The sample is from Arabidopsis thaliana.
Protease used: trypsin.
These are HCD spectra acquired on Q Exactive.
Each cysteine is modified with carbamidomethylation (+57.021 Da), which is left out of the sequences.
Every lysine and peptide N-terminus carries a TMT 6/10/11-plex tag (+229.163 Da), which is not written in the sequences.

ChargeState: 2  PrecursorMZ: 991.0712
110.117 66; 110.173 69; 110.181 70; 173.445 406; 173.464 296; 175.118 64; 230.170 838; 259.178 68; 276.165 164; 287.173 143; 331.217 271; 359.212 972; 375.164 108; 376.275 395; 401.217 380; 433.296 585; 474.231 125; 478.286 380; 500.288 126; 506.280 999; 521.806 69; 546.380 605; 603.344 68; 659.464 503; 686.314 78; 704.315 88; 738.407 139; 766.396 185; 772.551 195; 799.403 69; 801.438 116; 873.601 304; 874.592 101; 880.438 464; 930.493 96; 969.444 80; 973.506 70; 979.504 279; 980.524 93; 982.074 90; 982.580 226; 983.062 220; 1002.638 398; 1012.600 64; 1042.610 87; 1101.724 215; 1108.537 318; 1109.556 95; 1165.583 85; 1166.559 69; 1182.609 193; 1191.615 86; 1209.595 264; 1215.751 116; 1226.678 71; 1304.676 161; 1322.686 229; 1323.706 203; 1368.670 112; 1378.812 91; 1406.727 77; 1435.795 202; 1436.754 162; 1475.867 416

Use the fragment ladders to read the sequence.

A neutral mass of 1980.128 Da follows from the precursor at m/z 991.0712 with charge 2+.

y series, C-terminal residue first, counted from water plus a proton (19.018):
y1 376.275: +357.257 = K(+229.16)
y2 433.296: +57.021 = G
y3 546.380: +113.084 = L/I
y4 659.464: +113.084 = L/I
y5 772.551: +113.087 = L/I
y6 873.601: +101.050 = T
y7 1002.638: +129.037 = E
y9 1215.751: +213.113 = possibly G + R, or N + V
y10 1378.812: +163.061 = Y
y11 1475.867: +97.055 = P
What remains between the final y ion and the whole peptide (MH+)? 505.27 = possibly E + F, after taking off the terminal +229.16

From the N-terminus, the b series, with one proton (1.007) as its origin:
b1 359.212: +358.205 = E with the terminal +229.16
b2 506.280: +147.068 = F
b4 766.396: +260.116 = possibly L/I + M(+15.99), or P + Y
b5 880.438: +114.042 = N
b6 979.504: +99.066 = V
b7 1108.537: +129.033 = E
b8 1209.595: +101.058 = T
b9 1322.686: +113.091 = L/I

It matches EFPYNVETIILGK, which is 1980.134 Da by calculation. These steps cannot tell L from I.

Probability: 99%
Peak assignments:
cleaved tag 230.170
a1 331.217
b1 359.212
internal PYN 375.164
y1 376.275
y2 433.296
internal PYNV 474.231
a2 478.286
b2 506.280
y3 546.380
y4 659.464
b4 766.396
y5 772.551
y6 873.601
b5 880.438
b6 979.504
prec-H2O 2+ 982.074
y7 1002.638
b7 1108.537
b8 1209.595
y9 1215.751
b9-H2O 1304.676
b9 1322.686
y10 1378.812
y11 1475.867